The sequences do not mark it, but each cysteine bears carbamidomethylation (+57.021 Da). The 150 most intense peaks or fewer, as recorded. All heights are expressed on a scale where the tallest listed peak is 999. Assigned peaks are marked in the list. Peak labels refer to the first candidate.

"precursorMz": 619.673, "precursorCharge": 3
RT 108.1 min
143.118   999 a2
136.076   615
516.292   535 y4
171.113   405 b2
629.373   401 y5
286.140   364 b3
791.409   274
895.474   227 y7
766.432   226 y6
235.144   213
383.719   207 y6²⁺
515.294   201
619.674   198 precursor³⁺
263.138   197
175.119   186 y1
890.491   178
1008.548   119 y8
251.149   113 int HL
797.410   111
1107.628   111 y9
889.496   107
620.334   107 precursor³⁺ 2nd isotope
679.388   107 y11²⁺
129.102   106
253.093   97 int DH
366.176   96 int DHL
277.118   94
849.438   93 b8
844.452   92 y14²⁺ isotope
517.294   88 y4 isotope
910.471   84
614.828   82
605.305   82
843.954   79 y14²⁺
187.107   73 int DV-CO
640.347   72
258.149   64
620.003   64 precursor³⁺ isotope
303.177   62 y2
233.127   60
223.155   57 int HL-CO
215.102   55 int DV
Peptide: GLDVDHLVIEHINVQR - 99%
Molecular formula: C81H133N25O25; Bond coverage: 11 of 15; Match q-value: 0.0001; Source protein: Large ribosomal subunit protein uL22 (rpl-17, Q9BL19); Organism: Caenorhabditis elegans; Order not fixed by the main ion series: G1-L2, V4-D5, H6-L7, N13-V14

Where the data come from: This sample is of Caenorhabditis elegans origin. The study asks how C. elegans encodes a learned salt concentration, and seeks neuronal targets of the kinase PKC-1. Neuron-specific proteins were biotinylated by pan-neuronal TurboID and enriched with streptavidin. Total and phosphopeptide profiles were then compared between pkc-1 loss-of-function mutants and worms expressing gain-of-function pkc-1 pan-neuronally, in triplicate. Sample details: material: whole animals, neuronal proteins labelled by TurboID; genotype: pkc-1(nj3) loss of function; pan-neuronal TurboID; time: young adult; extract: streptavidin-enriched proteins, total peptides. The protease here was trypsin. Mass spectrometer Q Exactive HF, fragmentation HCD.